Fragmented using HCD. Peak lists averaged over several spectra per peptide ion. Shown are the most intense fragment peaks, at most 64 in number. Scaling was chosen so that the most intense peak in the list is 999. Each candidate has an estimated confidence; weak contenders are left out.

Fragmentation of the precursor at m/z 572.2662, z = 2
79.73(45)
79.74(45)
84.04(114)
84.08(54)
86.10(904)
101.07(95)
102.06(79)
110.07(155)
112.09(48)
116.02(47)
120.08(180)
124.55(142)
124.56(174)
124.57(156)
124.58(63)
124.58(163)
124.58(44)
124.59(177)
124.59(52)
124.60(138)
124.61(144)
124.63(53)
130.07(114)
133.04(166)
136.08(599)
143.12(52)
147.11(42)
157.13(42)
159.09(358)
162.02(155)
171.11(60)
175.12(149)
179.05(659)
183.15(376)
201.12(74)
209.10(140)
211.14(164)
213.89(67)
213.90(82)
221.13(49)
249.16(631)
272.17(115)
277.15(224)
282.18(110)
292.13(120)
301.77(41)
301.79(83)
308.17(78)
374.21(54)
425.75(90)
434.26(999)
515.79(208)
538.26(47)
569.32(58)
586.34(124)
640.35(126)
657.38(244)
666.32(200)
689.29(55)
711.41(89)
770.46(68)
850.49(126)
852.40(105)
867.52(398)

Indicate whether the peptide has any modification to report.
Yes, it has carbamidomethylation on C9.

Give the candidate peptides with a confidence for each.
HAVTEQWLC[+57.0215] (confident)

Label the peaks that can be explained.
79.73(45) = n/a
79.74(45) = n/a
84.04(114) = imm E-H2O
84.08(54) = n/a
86.10(904) = imm L/I
101.07(95) = imm Q
102.06(79) = imm E
110.07(155) = imm H
112.09(48) = n/a
116.02(47) = n/a
120.08(180) = n/a
124.55(142) = n/a
124.56(174) = n/a
124.57(156) = n/a
124.58(63) = n/a
124.58(163) = n/a
124.58(44) = n/a
124.59(177) = n/a
124.59(52) = n/a
124.60(138) = n/a
124.61(144) = n/a
124.63(53) = n/a
130.07(114) = n/a
133.04(166) = imm C(cam)
136.08(599) = n/a
143.12(52) = n/a
147.11(42) = n/a
157.13(42) = n/a
159.09(358) = imm W
162.02(155) = n/a
171.11(60) = n/a
175.12(149) = n/a
179.05(659) = y1
183.15(376) = n/a
201.12(74) = n/a
209.10(140) = b2
211.14(164) = n/a
213.89(67) = n/a
213.90(82) = n/a
221.13(49) = n/a
249.16(631) = n/a
272.17(115) = n/a
277.15(224) = n/a
282.18(110) = n/a
292.13(120) = y2
301.77(41) = n/a
301.79(83) = n/a
308.17(78) = b3
374.21(54) = n/a
425.75(90) = n/a
434.26(999) = n/a
515.79(208) = n/a
538.26(47) = b5
569.32(58) = n/a
586.34(124) = n/a
640.35(126) = n/a
657.38(244) = n/a
666.32(200) = b6
689.29(55) = n/a
711.41(89) = n/a
770.46(68) = n/a
850.49(126) = n/a
852.40(105) = b7
867.52(398) = n/a

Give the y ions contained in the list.
y1 and y2.

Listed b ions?
b2, b3, b5, b6 and b7.

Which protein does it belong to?
tRNA pseudouridine synthase D (truD, Q57261), residues 82 to 90.